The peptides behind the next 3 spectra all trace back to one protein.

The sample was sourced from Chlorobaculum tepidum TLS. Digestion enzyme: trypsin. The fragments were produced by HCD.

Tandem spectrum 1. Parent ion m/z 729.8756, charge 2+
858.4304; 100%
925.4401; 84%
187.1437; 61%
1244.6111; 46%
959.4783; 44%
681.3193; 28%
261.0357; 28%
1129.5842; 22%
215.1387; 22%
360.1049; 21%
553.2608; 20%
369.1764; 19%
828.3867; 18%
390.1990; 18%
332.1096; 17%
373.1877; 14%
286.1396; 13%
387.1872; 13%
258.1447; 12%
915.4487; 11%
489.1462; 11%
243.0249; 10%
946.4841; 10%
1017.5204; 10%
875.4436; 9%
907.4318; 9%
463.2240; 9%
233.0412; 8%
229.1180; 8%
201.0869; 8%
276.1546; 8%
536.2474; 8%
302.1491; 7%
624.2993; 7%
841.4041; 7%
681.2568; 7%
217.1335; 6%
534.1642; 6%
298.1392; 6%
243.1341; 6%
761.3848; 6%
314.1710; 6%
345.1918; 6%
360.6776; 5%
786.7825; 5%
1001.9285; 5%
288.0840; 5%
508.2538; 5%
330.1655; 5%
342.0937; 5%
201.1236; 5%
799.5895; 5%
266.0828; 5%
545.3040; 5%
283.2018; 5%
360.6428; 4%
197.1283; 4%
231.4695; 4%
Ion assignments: 545.3040: y4 | 761.3848: y6 +SE | 858.4304: y7 +P | 959.4783: y8 +T | 1129.5842: y10 +GL | 1244.6111: y11 +D | 215.1387: b2 +TI | 330.1655: b3 +D | 387.1872: b4 +G | 841.4041: y7-NH3 | 197.1283: b2-H2O | 369.1764: b4-H2O | 187.1437: a2 | 201.1236: int. ID-CO | 229.1180: int. ID | 243.1341: int. LE | 286.1396: int. IDG
Proposed peptide: TIDGLTPSEQLER 0.99
Likely also present: AELEAAGLSGGDLEK/2 at m/z 730.37, with 201.0869: b2 | 276.1546: y2 | 314.1710: b3 | 875.4436: y9 | 946.4841: y10 | 1017.5204: y11

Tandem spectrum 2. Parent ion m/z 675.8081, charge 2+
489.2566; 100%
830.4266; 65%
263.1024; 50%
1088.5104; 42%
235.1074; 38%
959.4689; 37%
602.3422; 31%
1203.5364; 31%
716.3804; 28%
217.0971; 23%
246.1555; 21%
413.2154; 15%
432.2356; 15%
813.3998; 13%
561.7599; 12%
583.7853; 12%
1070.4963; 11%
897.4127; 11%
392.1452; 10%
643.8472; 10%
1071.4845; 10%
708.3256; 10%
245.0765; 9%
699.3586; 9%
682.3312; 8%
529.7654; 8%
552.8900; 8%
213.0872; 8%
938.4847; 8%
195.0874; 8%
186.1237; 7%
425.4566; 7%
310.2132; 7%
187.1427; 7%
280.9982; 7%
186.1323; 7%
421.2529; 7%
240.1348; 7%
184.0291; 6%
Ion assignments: 246.1555: y2 +AR | 432.2356: y3 +W | 489.2566: y4 +G | 602.3422: y5 +I | 716.3804: y6 +N | 830.4266: y7 +N | 959.4689: y8 +E | 1088.5104: y9 +E | 1203.5364: y10 +D | 263.1024: b2 +FD | 392.1452: b3 +E | 699.3586: y6-NH3 | 813.3998: y7-NH3 | 1070.4963: y9-H2O | 1071.4845: y9-NH3 | 235.1074: a2 | 245.0765: int. DE
Proposed peptide: FDEENNIGWAR 0.99

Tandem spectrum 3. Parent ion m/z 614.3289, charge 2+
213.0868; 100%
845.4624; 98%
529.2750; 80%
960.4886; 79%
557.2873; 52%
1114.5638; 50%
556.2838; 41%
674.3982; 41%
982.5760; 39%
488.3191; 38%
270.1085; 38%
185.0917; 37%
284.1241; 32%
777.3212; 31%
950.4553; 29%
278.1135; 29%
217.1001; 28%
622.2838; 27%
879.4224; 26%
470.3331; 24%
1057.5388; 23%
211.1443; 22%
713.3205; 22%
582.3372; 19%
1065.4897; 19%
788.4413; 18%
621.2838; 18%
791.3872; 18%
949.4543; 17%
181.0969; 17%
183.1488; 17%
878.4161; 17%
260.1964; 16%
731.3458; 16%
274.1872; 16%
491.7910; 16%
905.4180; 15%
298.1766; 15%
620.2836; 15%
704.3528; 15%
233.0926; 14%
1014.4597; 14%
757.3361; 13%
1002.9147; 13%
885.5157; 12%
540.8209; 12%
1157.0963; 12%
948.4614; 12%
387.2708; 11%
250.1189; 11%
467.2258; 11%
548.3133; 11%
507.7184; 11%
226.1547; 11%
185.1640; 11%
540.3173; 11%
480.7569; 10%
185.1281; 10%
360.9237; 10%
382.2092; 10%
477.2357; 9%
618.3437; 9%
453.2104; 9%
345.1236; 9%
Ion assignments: 274.1872: y2 +VR | 387.2708: y3 +L | 488.3191: y4 +T | 674.3982: y5 +W | 788.4413: y6 +N | 845.4624: y7 +G | 960.4886: y8 +D | 1057.5388: y9 +P | 529.2750: y9²⁺ | 1114.5638: y10 +G | 270.1085: int. GPD
Proposed peptide: IGPDGNWTLVR 0.99

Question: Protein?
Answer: Polyphosphate kinase 1 (ppk1, P58991).

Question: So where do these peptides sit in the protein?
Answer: TIDGLTPSEQLER (70-82), FDEENNIGWAR (408-418), IGPDGNWTLVR (656-666).

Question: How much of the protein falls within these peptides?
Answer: They cover 35 of 698 residues (5%).